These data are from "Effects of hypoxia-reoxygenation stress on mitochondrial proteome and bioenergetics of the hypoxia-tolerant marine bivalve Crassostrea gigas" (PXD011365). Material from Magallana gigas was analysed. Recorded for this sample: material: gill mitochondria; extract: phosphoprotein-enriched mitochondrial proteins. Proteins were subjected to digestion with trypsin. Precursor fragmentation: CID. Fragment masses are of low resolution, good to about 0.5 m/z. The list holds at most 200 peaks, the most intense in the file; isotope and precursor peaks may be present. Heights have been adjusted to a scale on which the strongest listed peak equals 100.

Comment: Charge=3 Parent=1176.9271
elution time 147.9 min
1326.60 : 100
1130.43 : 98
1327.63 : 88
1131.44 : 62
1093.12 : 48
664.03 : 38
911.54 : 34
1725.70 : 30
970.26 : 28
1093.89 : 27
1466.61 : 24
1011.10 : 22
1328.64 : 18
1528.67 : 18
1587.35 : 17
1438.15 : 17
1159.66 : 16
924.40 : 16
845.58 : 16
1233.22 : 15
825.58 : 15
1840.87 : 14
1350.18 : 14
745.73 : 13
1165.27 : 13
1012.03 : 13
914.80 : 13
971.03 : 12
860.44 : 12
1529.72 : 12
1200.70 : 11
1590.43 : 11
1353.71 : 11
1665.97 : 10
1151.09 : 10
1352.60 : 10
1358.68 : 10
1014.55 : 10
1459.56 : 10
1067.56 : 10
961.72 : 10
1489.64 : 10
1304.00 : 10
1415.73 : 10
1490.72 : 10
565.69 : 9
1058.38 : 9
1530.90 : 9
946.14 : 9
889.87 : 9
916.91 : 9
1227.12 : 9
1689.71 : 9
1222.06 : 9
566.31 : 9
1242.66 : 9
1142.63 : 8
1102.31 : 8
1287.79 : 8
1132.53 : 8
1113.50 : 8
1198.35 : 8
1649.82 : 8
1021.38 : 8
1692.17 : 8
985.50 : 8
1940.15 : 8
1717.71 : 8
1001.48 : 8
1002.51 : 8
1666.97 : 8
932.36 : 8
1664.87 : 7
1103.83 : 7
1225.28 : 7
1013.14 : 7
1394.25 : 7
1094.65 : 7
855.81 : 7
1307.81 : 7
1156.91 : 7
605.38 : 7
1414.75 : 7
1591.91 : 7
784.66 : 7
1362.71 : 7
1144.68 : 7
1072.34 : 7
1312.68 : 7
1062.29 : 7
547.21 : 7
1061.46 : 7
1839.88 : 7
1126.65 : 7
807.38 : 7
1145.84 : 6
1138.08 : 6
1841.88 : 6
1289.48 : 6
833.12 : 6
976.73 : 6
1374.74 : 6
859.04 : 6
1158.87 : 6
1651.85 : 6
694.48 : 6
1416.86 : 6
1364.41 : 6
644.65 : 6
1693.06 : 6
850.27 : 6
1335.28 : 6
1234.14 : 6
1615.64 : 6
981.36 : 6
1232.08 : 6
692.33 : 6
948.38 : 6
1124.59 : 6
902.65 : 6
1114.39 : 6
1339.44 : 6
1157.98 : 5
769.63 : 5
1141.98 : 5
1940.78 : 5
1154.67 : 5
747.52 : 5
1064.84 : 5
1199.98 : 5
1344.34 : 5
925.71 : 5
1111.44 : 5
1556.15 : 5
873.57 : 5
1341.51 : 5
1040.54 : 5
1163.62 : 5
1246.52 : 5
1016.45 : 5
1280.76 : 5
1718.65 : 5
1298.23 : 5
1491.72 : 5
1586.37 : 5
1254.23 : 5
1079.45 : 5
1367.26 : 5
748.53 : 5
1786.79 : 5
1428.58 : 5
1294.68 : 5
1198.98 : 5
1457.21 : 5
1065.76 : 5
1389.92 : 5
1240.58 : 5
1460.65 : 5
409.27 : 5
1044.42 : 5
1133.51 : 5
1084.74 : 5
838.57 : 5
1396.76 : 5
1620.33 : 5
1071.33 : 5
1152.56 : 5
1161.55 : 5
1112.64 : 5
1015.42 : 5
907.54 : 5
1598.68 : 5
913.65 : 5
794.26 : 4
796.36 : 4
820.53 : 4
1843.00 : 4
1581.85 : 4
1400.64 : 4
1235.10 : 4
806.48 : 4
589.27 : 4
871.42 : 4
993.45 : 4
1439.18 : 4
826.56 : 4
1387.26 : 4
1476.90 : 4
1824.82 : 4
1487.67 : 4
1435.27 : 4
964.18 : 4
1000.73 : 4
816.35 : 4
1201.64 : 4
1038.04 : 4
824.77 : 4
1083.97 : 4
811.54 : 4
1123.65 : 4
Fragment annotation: nothing assigned
ID: not identified